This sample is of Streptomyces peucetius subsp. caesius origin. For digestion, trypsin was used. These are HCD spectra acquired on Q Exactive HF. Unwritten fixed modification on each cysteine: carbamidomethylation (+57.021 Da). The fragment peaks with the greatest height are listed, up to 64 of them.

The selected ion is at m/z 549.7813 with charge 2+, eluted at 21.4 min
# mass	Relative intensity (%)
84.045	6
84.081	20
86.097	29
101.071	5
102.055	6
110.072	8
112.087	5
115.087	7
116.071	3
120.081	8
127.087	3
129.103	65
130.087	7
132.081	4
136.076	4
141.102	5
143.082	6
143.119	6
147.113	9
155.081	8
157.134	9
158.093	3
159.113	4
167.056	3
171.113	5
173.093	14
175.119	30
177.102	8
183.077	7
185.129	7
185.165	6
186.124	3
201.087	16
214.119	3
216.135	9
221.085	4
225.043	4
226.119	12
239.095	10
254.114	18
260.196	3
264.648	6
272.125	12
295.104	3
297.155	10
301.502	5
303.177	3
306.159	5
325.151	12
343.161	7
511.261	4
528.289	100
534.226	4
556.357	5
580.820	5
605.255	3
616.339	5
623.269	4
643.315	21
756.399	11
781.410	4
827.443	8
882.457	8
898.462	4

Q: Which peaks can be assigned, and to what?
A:
* 175.119 = y1
* 303.177 = y2
* 528.289 = y4
* 643.315 = y5
* 756.399 = y6
* 827.443 = y7
* 201.087 = b2
* 272.125 = b3
* 343.161 = b4
* 158.093 = y1-NH3
* 511.261 = y4-NH3
* 183.077 = b2-H2O
* 254.114 = b3-H2O
* 325.151 = b4-H2O
* 102.055 = a1
* 173.093 = a2
* 115.087 = internal AA-CO
* 143.082 = internal AA
* 157.134 = internal AI-CO
* 185.129 = internal AI
* 214.119 = internal AAA
* 226.119 = internal PQ
* 84.045 = Imm-E-H2O
* 86.097 = Imm-L/I
* 101.071 = Imm-Q
* 112.087 = Imm-R-NH3

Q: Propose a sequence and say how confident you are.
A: EAAAIDPQQR [firm]

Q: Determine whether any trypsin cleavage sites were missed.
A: No.

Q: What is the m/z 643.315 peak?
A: mz=643.315; ion=y5; description=the last 5 residues (DPQQR), charge 1+